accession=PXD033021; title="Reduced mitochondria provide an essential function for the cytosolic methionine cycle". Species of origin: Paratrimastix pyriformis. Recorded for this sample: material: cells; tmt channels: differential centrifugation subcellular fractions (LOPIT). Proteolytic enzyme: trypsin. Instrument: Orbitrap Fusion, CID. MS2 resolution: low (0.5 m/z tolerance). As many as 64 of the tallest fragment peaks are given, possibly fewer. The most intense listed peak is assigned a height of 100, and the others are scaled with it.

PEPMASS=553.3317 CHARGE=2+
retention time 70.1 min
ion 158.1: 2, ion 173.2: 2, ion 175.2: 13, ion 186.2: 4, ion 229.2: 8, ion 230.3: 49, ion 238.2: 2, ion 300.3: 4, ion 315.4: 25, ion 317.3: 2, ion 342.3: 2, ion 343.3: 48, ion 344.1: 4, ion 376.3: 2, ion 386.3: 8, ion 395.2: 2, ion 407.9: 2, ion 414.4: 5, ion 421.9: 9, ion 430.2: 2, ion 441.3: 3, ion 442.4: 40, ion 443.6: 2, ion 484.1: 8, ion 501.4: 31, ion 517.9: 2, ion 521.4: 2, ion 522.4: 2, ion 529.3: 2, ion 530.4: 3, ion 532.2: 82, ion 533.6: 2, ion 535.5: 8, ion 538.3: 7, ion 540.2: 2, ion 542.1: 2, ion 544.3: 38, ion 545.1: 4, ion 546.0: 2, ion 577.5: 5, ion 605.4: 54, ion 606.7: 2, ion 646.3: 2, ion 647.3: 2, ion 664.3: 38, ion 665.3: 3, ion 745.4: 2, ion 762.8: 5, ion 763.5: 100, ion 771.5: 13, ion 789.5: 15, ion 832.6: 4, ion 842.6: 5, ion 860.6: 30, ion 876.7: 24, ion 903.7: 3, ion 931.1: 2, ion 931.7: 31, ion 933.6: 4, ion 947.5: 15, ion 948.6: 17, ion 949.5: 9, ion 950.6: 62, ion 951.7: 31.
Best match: [TMT6plex]-IVYPSAAR - very strong
PTMs: a TMT 6/10/11-plex tag on the N-terminus
Calculated monoisotopic mass: 1104.6494 Da
Precursor mass error: -0.5 ppm
Intensity explained: 57%
Bonds covered: 6 of 7
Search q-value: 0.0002
Protein match: HECT E3 ubiquitin ligase (PAPYR_11101, A0ABQ8U8Q8)
Residues: 1737-1744
Explained peaks: 158.1 y1-17; 175.2 y1; 229.2 y2-17; 315.4 a1; 317.3 y3; 343.3 b1; 386.3 y4-18; 414.4 a2; 442.4 b2; 443.6 b2 iso1; 501.4 y5; 544.3 parent-18^2+; 577.5 a3; 605.4 b3; 646.3 y6-18; 647.3 y6-17; 664.3 y6; 665.3 y6 iso1; 745.4 y7-18; 763.5 y7; 771.5 b5-18; 789.5 b5; 832.6 a6; 842.6 b6-18; 860.6 b6; 931.7 b7